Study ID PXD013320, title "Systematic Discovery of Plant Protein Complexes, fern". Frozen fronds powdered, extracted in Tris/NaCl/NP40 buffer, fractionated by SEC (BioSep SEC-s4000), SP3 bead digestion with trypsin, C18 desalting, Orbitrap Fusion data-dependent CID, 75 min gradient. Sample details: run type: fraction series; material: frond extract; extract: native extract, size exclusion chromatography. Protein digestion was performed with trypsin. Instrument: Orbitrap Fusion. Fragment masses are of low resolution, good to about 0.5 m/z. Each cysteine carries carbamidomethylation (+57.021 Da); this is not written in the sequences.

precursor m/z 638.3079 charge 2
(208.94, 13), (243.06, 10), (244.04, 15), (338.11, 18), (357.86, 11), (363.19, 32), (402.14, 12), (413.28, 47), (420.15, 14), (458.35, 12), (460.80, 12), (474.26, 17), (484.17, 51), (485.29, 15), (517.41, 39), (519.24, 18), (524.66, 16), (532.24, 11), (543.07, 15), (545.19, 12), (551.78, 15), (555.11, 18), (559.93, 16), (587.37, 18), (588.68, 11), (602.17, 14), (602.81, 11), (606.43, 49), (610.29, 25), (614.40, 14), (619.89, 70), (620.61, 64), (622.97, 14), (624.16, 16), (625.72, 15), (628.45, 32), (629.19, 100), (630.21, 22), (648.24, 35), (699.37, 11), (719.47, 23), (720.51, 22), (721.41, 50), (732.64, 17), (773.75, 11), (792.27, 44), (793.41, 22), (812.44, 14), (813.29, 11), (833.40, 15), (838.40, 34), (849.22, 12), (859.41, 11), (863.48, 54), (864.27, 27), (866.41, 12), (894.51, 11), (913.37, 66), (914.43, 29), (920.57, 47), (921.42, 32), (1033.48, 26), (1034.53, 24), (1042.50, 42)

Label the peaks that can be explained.
363.19 y3; 420.15 y4; 519.24 y5; 606.43 y6; 721.41 y7; 792.27 y8; 863.48 y9; 1033.48 y11; 517.41 y11(2+); 243.06 b2; 413.28 b4; 484.17 b5; 555.11 b6; 913.37 b10; 1042.50 b11; 402.14 y4-H2O; 838.40 b9-H2O; 629.19 prec-H2O(2+); 485.29 b5 isotope; 793.41 y8 isotope; 914.43 b10 isotope

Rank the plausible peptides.
(+42.01)-AEAVAADSVGESK
Match probability: 0.99

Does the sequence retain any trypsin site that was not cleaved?
No.

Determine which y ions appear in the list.
y3, y4, y5, y6, y7, y8, y9 and y11.

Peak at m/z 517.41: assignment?
The ion observed at m/z 517.41 is y11(2+). It represents the last 11 residues (AVAADSVGESK), charge 2+.